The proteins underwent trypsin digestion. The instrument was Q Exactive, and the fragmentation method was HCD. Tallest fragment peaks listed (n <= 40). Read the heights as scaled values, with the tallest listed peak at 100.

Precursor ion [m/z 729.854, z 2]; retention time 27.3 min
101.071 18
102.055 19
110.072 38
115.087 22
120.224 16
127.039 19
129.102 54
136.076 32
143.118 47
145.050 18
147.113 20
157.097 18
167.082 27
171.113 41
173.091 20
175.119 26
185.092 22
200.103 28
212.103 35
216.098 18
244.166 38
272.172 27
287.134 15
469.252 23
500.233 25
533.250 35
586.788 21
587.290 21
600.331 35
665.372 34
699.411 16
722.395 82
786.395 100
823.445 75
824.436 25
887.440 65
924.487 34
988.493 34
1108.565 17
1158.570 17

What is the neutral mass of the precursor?
1457.693 Da, obtained as 2 × (m/z − 1.00728).

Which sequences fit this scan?
  ATGGPSTTGPVGGM[Oxidation]PR | 98%

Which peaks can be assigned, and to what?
{"173.09": "b2", "175.12": "y1", "212.10": "b3-H2O", "216.10": "int(TGG)", "272.17": "y2", "287.13": "b4", "469.25": "y5-CH4SO", "533.25": "y5", "586.79": "y12 2+", "587.29": "y12 2+ 13C", "665.37": "y7-CH4SO", "722.40": "y8-CH4SO", "786.40": "y8", "823.45": "y9-CH4SO", "887.44": "y9", "924.49": "y10-CH4SO", "988.49": "y10"}

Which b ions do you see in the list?
b2 and b4.